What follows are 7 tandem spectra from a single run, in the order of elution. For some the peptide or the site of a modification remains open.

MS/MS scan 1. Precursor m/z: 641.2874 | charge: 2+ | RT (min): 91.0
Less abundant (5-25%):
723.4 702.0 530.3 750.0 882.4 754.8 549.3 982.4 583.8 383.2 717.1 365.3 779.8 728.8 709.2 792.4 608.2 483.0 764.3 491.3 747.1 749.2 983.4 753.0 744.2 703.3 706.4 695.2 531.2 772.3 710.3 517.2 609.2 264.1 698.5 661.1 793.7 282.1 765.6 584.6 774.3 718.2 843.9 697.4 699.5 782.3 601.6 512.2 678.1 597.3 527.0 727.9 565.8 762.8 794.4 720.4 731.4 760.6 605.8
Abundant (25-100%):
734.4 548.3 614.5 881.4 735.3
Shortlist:
- DPSTFWGNMAR, probability 99%
Fragment matches: 491.3 y4, 548.3 y5, 734.4 y6, 881.4 y7, 982.4 y8, 583.8 y10++, 282.1 b3-H2O, 383.2 b4-H2O, 530.3 b5-H2O, 706.4 a6, 549.3 y5 iso1, 735.3 y6 iso1, 882.4 y7 iso1, 983.4 y8 iso1

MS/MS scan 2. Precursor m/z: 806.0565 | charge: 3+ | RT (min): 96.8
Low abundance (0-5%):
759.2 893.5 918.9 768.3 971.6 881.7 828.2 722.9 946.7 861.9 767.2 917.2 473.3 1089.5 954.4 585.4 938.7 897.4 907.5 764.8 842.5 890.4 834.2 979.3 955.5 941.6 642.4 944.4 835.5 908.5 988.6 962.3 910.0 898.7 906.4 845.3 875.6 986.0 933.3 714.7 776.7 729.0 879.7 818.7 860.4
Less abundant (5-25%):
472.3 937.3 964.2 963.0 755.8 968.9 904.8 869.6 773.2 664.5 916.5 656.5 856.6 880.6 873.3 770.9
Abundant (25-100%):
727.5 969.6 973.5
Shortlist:
- DSRAVLGEC(cam)TPDGSWEAIPLSR, probability 90%
Fragment matches: 472.3 y4, 585.4 y5, 656.5 y6, 971.6 y8, 988.6 b9, 1089.5 b10, 964.2 b18-H2O++, 473.3 y4 iso1

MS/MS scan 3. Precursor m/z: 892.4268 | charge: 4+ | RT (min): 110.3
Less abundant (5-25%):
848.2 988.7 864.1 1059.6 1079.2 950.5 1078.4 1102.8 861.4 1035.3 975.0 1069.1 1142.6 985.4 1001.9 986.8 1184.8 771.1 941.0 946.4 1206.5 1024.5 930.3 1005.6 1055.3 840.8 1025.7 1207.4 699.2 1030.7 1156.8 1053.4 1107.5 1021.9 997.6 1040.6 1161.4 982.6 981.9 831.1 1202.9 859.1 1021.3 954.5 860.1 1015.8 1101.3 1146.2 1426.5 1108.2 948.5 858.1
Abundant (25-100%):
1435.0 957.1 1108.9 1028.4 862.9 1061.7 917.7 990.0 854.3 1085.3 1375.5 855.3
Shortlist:
- DKAAVDVPAGEMVKWFDSNYHFLRPEVSEET, probability 99%
Fragment matches: 946.4 y8, 1059.6 y9, 1206.5 y10, 854.3 y14++, 985.4 y16++, 1078.4 y17++, 1142.6 y18++, 1435.0 y24++, 957.1 y24+++, 990.0 y25+++, 1028.4 y26+++, 1061.7 y27+++, 1108.9 y29+++, 699.2 b7, 1053.4 b11, 1207.4 y10 iso1

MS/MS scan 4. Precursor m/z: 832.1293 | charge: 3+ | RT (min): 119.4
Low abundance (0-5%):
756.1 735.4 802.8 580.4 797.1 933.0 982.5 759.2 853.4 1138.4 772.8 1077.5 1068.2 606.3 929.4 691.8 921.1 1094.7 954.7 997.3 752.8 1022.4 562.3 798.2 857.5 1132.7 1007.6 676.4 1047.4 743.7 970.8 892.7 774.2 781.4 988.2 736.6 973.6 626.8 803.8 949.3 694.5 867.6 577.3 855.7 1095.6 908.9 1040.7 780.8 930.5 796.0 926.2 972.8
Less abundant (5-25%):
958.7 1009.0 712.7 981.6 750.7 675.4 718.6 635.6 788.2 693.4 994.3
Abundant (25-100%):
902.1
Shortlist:
- DILHTLPPEGLTLIFVETKRMA, probability 90%
Fragment matches: 606.3 y5, 735.4 y6, 981.6 y8, 1094.7 y9, 1009.0 y18++, 580.4 b5, 693.4 b6, 712.7 y19-H2O+++, 694.5 b6 iso1, 736.6 y6 iso1, 982.5 y8 iso1, 1095.6 y9 iso1

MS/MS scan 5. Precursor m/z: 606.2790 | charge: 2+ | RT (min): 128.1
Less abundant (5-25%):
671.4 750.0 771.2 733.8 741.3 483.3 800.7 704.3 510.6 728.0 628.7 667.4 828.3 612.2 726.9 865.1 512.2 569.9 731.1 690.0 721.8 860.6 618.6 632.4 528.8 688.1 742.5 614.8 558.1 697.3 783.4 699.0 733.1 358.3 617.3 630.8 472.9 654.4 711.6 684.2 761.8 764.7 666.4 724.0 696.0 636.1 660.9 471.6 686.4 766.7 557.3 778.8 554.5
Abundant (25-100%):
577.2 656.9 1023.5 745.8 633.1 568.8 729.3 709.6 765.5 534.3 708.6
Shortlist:
- DELLEEMYIG, probability 90%
Fragment matches: 483.3 y4, 612.2 y5, 741.3 y6, 358.3 b3, 729.3 b6, 1023.5 b8

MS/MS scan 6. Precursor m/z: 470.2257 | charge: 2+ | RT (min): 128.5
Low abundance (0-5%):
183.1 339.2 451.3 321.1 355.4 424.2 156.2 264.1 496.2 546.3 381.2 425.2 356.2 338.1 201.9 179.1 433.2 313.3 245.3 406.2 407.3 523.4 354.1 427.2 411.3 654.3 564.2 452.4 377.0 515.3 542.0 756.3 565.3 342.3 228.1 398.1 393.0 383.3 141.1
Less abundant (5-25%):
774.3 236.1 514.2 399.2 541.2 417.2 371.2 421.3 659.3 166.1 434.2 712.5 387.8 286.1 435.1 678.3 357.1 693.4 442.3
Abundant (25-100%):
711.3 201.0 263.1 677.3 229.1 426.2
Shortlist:
- DIGIDYPF, probability 99%
Fragment matches: 166.1 y1, 263.1 y2, 426.2 y3, 541.2 y4, 654.3 y5, 711.3 y6, 229.1 b2, 286.1 b3, 399.2 b4, 514.2 b5, 677.3 b6, 774.3 b7, 381.2 b4-H2O, 496.2 b5-H2O, 659.3 b6-H2O, 756.3 b7-H2O, 201.0 a2, 371.2 a4, 427.2 y3 iso1, 515.3 b5 iso1, 678.3 b6 iso1

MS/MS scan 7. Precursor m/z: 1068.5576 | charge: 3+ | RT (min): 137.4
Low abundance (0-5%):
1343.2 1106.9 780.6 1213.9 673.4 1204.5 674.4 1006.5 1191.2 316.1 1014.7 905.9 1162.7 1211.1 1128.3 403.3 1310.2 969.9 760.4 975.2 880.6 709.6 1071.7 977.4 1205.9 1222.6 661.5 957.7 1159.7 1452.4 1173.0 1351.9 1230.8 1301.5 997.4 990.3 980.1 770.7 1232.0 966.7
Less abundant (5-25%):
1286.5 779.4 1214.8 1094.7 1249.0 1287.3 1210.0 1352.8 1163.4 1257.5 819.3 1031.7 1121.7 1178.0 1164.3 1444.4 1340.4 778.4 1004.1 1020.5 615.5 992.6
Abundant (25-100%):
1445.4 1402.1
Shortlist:
- DLAPYISPGTPQNFGENILAILTYLVSPEA, probability 60%
Fragment matches: 316.1 y3, 403.3 y4, 615.5 y6, 778.4 y7, 992.6 y9, 673.4 b6, 779.4 b15++, 1014.7 b19++, 1351.9 b25++, 1286.5 b24-H2O++

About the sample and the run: The sample was obtained from Schizosaccharomyces pombe OY26. Digestion: Asp-N. The measurements used LTQ Orbitrap Elite as the mass spectrometer and CID for fragmentation. Expect fragment mass errors of up to 0.5 m/z.